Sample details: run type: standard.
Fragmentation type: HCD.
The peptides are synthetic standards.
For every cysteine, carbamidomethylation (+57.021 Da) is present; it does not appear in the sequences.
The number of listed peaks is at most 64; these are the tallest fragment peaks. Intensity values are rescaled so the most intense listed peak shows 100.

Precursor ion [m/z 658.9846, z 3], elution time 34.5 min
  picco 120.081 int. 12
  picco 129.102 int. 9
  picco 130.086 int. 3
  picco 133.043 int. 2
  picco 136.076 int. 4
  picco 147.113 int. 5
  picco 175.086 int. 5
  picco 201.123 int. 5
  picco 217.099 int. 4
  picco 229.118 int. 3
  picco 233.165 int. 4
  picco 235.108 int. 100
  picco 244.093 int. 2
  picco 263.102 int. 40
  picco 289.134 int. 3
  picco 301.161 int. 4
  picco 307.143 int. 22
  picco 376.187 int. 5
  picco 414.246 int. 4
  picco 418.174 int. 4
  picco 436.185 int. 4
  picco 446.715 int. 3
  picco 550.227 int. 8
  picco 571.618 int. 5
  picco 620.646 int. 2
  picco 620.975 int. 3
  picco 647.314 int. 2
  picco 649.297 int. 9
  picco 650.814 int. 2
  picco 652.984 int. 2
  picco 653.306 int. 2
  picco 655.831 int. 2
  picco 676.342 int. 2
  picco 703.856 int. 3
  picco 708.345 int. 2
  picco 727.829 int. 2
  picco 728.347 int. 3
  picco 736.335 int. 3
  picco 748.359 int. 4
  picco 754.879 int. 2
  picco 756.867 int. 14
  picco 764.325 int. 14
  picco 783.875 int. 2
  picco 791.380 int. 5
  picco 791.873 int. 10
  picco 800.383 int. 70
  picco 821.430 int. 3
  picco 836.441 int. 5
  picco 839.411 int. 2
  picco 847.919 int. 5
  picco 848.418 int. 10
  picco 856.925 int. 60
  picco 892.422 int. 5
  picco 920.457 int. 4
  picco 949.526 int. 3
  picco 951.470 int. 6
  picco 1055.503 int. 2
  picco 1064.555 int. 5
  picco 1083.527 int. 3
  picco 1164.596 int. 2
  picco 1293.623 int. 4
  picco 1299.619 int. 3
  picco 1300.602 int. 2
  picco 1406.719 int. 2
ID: DFLSGRPFYKDVNECK
Confidence: almost certain
Other possibilities: none
Chemical formula: C88H131N23O27S | Theoretical neutral mass: 1973.9305 Da | Error: +0.7 ppm | Order not shown by the fragments: G5-R6, P7-F8
Fragment matches:
120.081	immonium F
129.102	y1-H2O
130.086	y1-NH3
133.043	immonium C(cam)
136.076	immonium Y
147.113	y1
201.123	LS internal
235.108	a2
244.093	NE internal
263.102	b2
289.134	y2-H2O
301.161	SGR internal
307.143	y2
376.187	b3
414.246	LSGR internal
418.174	y3-H2O
436.185	y3
446.715	y7 2+
550.227	y4
571.618	y14 3+
620.646	y15 3+
620.975	y15 3+ M+1
649.297	y5
652.984	p-H2O 3+
653.306	p-NH3 3+
676.342	b6
748.359	y12-NH3 2+
756.867	y12 2+
764.325	y6
791.380	y13-H2O 2+
791.873	y13-NH3 2+
800.383	y13 2+
847.919	y14-H2O 2+
848.418	y14-NH3 2+
856.925	y14 2+
892.422	y7
920.457	b8
1083.527	b9